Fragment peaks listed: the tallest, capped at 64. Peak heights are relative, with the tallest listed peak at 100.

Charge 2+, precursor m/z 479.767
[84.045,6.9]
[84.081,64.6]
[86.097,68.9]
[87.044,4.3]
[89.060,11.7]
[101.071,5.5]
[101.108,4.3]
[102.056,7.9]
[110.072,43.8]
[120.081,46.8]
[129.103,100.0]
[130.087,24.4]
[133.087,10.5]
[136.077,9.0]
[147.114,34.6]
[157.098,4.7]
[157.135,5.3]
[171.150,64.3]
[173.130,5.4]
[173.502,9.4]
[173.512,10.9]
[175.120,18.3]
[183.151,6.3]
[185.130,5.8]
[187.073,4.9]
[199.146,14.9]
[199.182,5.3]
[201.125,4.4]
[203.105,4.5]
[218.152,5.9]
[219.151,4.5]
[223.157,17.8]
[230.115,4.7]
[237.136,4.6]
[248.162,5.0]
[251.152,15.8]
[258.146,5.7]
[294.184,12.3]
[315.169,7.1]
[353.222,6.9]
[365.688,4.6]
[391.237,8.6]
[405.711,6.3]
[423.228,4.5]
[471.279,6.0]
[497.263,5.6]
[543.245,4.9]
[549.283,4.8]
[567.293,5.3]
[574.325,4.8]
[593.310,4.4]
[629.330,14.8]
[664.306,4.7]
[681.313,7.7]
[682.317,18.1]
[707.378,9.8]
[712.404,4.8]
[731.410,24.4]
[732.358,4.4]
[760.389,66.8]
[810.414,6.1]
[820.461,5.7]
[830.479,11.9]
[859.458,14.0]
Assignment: VVGEENLAK 99%
Calculated monoisotopic mass: 957.5131 Da
Backbone bonds with an ion: 5 of 8
Protein: 1-acyl-sn-glycerol-3-phosphate acyltransferase (SLC1, P33333)
Location: 65-73
Measured neutral mass: 957.519 Da
Ion assignments:
* 84.045 = Imm-E-H2O
* 84.081 = Imm-K-NH3
* 86.097 = Imm-L/I
* 101.108 = Imm-K
* 102.056 = Imm-E
* 129.103 = y1-H2O
* 130.087 = y1-NH3
* 147.114 = y1
* 171.150 = a2
* 199.146 = b2
* 201.125 = y2-NH3
* 218.152 = y2
* 574.325 = y5
* 760.389 = y7
* 859.458 = y8

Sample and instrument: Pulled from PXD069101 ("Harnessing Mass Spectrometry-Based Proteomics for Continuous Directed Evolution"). The sample comes from Saccharomyces cerevisiae. Sample conditions: method: nano C18 LC, Orbitrap Fusion DDA, label-free. Peptides were produced with trypsin as the protease. The fragmentation method was HCD.